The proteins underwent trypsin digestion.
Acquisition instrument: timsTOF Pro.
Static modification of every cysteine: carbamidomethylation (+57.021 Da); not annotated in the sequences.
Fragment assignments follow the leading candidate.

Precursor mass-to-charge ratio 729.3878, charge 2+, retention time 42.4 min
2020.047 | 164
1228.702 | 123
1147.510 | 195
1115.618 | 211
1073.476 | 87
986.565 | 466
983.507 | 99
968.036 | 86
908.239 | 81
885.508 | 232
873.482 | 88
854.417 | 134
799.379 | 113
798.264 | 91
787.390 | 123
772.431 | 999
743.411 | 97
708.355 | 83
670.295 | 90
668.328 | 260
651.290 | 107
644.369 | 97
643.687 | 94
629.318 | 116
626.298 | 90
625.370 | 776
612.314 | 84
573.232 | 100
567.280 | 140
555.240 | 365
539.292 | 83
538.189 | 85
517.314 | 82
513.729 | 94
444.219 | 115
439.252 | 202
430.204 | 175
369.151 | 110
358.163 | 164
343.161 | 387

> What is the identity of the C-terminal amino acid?
It is lysine (K).

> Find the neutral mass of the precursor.
Multiplying (m/z − 1.00728) by 2 gives a neutral mass of 1456.761 Da.

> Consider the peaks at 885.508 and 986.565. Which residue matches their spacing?
The spacing comes out at 101.057. That corresponds to threonine (T), residue mass 101.048.

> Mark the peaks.
* 343.16 = b3
* 358.16 = int(DLE)
* 555.24 = b5-H2O
* 625.37 = y6
* 668.33 = b6-H2O
* 772.43 = y7
* 885.51 = y8
* 986.57 = y9
* 1115.62 = y10
* 1228.70 = y11

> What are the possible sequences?
NDLETIFPNAVPK
How sure: confident, 99%

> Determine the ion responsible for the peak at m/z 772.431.
m/z 772.431 corresponds to y7, i.e. the last 7 residues (FPNAVPK), charge 1+.

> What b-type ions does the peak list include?
b3.

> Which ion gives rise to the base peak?
The signal at m/z 772.431 corresponds to y7, namely the last 7 residues (FPNAVPK), charge 1+.